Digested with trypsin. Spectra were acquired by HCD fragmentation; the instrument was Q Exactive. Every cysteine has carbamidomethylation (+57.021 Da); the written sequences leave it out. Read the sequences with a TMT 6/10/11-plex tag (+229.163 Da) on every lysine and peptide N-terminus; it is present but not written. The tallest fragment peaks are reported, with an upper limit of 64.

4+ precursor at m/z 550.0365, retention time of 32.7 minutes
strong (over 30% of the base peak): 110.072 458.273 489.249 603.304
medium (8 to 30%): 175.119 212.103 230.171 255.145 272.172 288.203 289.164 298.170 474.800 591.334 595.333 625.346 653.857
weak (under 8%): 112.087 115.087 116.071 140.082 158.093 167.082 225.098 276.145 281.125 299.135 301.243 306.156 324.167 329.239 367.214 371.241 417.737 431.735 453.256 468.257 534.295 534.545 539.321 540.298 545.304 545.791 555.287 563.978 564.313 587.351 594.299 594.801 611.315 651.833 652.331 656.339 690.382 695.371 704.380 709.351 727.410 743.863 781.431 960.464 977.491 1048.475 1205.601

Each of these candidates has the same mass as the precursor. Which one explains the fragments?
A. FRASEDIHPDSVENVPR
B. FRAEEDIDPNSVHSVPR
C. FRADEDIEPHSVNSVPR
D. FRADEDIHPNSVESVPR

Best fit: B
Matching the b and y ions to the spectrum gives 3 for A, 15 for B, 7 for C and 4 for D.

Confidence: 0.99
Explained peaks: 110.072 imm H | 112.087 imm R-NH3 | 158.093 y1-NH3 | 175.119 y1 | 212.103 internal PN | 225.098 internal HS | 230.171 intact tag | 255.145 y2-NH3 | 272.172 y2 | 281.125 internal PNS-H2O | 289.164 y5-H2O^2 | 298.170 y5^2 | 299.135 internal PNS | 306.156 internal SVH-H2O | 324.167 internal SVH | 367.214 b4^2 | 371.241 y3 | 431.735 b5^2 | 458.273 y4 | 489.249 b6^2 | 545.791 b7^2 | 587.351 b3-NH3 | 594.299 b8-H2O^2 | 594.801 b8-H2O^2 iso1 | 595.333 y5 | 603.304 b8^2 | 651.833 b9^2 | 652.331 b9^2 iso1 | 781.431 y7 | 960.464 b6-NH3 | 977.491 b6 | 1205.601 b8